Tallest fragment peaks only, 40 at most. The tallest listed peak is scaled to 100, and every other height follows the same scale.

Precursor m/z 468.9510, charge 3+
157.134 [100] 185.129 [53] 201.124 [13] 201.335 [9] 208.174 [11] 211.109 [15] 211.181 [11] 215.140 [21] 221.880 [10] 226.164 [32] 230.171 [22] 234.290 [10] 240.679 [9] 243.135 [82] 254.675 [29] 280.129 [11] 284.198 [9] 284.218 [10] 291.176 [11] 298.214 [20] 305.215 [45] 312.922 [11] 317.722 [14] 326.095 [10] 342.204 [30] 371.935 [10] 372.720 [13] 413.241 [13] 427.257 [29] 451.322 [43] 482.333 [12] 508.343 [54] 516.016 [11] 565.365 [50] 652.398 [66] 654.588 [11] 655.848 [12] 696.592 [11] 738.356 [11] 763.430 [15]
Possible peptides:
- ALLEVVQSGGK[+304.2071], 99%
Modifications: a TMTpro tag on K11
Elemental formula: C56[13C]7H110N14[15N]2O19
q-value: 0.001
Residues whose order the peaks leave open: A1-L2, V5-Q7
Matched peaks: 157.134 = a2; 243.135 = internal LE; 652.398 = y4; 508.343 = y2; 185.129 = b2; 565.365 = y3; 305.215 = tag ion; 451.322 = y1; 226.164 = y1++; 342.204 = internal LEV; 254.675 = y2++; 427.257 = b4; 215.140 = internal LE-CO; 298.214 = b3; 763.430 = y5-NH3

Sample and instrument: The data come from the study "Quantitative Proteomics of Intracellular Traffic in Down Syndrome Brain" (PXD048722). The origin of the sample is Mus musculus. Conditions of this sample: strain: Ts65Dn x B6C3F1 offspring; material: cerebral cortex synaptic fraction; extract: Triton-insoluble synaptic fraction. Protease: trypsin. Spectrometer: Orbitrap Fusion.